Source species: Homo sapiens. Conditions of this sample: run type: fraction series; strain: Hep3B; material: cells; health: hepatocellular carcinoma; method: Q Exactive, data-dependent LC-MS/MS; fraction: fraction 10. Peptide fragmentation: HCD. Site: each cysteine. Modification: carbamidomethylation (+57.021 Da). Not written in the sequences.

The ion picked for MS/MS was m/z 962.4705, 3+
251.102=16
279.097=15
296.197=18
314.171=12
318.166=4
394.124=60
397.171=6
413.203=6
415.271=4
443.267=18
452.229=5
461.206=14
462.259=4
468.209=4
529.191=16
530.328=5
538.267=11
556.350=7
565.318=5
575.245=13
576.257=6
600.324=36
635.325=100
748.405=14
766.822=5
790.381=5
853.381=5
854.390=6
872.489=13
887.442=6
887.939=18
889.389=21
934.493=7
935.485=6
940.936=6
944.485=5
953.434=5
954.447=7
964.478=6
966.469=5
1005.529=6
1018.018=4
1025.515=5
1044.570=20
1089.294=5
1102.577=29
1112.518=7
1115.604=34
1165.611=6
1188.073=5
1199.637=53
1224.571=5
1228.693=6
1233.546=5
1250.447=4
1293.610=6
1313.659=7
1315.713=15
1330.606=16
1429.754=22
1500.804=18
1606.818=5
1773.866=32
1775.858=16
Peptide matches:
1. YDDYPVVFLPAYENPPAWIPPHER (highly likely)
Monoisotopic mass: 2884.3861 Da; Intensity explained: 57%; Taxon: Homo sapiens
Labelled peaks:
m/z 538.267: y4
m/z 635.325: y5
m/z 318.166: y5^2
m/z 748.405: y6
m/z 934.493: y7
m/z 1005.529: y8
m/z 1102.577: y9
m/z 1199.637: y10
m/z 600.324: y10^2
m/z 1313.659: y11
m/z 1773.866: y15
m/z 887.442: y15^2
m/z 279.097: b2
m/z 394.124: b3
m/z 1112.518: b9
m/z 935.485: y16-NH3^2
m/z 251.102: a2
m/z 296.197: int(PVV)
m/z 443.267: int(PVVF)
m/z 452.229: int(PPAW)
m/z 461.206: int(PAYE)
m/z 556.350: int(PVVFL)
m/z 575.245: int(PAYEN)